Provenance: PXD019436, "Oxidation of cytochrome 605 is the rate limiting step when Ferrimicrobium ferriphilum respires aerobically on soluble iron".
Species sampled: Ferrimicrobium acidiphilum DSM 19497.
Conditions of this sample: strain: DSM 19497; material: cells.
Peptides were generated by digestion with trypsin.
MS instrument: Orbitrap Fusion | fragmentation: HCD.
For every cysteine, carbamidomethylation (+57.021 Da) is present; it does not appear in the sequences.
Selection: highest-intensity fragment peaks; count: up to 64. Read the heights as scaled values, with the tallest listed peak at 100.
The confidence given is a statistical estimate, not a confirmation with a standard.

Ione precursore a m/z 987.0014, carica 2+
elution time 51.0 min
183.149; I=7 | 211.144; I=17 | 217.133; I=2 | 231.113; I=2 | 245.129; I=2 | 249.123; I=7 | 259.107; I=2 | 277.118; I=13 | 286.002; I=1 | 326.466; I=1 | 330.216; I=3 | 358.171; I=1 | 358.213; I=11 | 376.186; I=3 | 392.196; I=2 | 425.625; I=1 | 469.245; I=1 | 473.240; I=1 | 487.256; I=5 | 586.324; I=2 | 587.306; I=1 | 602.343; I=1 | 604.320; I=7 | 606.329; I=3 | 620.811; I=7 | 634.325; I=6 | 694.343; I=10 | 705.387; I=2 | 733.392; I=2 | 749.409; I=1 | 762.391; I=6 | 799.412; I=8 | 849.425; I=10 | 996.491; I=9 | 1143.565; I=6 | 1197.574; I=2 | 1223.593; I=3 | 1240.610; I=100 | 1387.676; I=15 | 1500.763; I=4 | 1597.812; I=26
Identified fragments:
183.15 internal-PL-CO
211.14 internal-PL
217.13 internal-FP-CO
245.13 internal-FP
249.12 a2
259.11 b2-H2O
277.12 b2
358.21 internal-PLF
376.19 b3
392.20 internal-FPF
473.24 b4
586.32 b5
604.32 y5
620.81 y11²⁺
694.34 y12²⁺
733.39 b6
762.39 y7
799.41 y14²⁺
849.43 y8
996.49 y9
1143.57 y10
1223.59 y11-NH3
1240.61 y11
1387.68 y12
1500.76 y13
1597.81 y14
Top hit: EFVPLFPFFSGTPNAFR
Posterior probability: 0.99
Runners-up: none
Modified residues: none
Chemical formula: C98H133N21O23
Theoretical neutral mass: 1971.9883 Da
Precursor error: -0.0 ppm
Bond coverage: 10 of 16
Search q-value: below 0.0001
Species: Ferrimicrobium acidiphilum
Measured neutral mass: 1971.988 Da